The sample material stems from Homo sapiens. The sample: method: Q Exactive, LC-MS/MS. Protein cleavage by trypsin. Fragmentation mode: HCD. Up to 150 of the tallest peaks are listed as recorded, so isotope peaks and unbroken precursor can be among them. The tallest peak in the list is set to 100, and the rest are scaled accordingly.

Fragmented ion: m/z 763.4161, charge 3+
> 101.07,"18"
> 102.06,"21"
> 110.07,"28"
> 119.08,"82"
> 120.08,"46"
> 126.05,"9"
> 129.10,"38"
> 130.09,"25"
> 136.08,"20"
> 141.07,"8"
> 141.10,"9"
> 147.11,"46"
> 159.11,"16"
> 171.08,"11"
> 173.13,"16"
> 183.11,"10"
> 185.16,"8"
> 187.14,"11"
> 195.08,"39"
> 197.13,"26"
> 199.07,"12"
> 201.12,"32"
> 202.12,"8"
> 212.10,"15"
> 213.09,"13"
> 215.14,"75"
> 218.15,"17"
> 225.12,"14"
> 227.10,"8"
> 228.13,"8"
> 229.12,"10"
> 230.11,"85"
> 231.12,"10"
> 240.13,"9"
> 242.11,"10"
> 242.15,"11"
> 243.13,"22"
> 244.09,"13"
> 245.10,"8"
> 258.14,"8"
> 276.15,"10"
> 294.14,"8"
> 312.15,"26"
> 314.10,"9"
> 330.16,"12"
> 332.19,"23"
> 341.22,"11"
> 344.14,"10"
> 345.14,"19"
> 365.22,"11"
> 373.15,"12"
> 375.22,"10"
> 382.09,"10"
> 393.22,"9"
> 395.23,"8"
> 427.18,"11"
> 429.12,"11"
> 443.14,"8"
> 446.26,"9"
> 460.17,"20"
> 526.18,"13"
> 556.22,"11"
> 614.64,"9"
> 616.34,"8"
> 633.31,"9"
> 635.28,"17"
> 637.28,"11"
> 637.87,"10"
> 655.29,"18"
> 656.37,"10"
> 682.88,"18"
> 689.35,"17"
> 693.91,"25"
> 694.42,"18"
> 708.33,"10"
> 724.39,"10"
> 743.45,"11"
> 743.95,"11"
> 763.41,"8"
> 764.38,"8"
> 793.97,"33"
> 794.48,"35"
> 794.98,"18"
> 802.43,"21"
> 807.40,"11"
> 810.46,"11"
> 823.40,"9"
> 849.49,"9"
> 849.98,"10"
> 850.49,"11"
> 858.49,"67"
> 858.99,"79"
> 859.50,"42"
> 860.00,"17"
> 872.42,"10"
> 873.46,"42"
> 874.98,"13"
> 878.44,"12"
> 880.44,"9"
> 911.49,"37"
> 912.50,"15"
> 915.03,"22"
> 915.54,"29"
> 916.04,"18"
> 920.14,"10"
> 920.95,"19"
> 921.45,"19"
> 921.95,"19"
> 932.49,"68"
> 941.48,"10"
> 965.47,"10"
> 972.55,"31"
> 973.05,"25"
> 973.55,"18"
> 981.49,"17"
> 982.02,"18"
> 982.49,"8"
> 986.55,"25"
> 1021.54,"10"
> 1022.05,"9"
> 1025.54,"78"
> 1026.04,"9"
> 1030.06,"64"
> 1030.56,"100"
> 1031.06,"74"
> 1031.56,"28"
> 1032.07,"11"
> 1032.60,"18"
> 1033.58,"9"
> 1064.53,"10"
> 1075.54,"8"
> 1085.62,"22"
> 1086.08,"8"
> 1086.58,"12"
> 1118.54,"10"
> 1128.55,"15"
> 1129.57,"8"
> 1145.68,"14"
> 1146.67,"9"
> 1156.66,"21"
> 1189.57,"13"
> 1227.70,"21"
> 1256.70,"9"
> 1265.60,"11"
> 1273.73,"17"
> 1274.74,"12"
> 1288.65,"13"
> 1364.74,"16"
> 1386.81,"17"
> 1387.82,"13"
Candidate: TQDDIETVLQLFRLGNINAK
Reliability: confident
Runners-up: none
Modified residues: none | Calculated mass: 2287.2172 Da | Precursor mass error: +4.0 ppm | Bonds covered: 15 of 19 | From protein: KN motif and ankyrin repeat domain-containing protein 2 (KANK2, Q63ZY3) | Position in protein: 715-734 | Organism: Homo sapiens | Neutral mass: 2287.226 Da | Residues the ladder does not order: T1-Q2, F12-R13, G15-I17
Assignments: 1030.56 [y18++ isotope]; 230.11 [b2+]; 858.99 [y15++ isotope]; 1031.06 [y18++ 2nd isotope]; 858.49 [y15++]; 1030.06 [y18++]; 147.11 [y1+]; 120.08 [imm(F)]; 859.50 [y15++ 2nd isotope]; 129.10 [y1-H2O+]; 794.48 [y14++ isotope]; 793.97 [y14++]; 201.12 [y2-NH3+]; 972.55 [y17++]; 1031.56 [y18++ 3rd isotope]; 312.15 [internal-ETV-H2O]; 693.91 [y12++]; 130.09 [y1-NH3+]; 973.05 [y17++ isotope]; 332.19 [y3+]; 915.03 [y16++]; 102.06 [imm(E)]; 460.17 [b4+]; 345.14 [b3+]; 794.98 [y14++ 2nd isotope]; 101.07 [imm(Q)]; 1032.60 [y9+]; 973.55 [y17++ 2nd isotope]; 218.15 [y2+]; 1273.73 [y11+]; 1386.81 [y12+]; 860.00 [y15++ 3rd isotope]; 212.10 [b2-H2O+]; 1145.68 [y10+]; 1387.82 [y12+ isotope]; 213.09 [b2-NH3+]; 1274.74 [y11+ isotope]; 330.16 [internal-ETV]; 743.45 [y13++]; 743.95 [y13++ isotope]; 556.22 [b5-NH3+]; 341.22 [internal-VLQ]; 365.22 [y7++]; 1021.54 [y18-NH3++]; 849.98 [y15-NH3++]; 231.12 [b2+ isotope]; 344.14 [internal-DDI]; 1022.05 [y18-NH3++ isotope]; 1256.70 [y11-NH3+]; 849.49 [y15-H2O++]; 202.12 [a2+]; 443.14 [b4-NH3+]; 616.34 [y6+]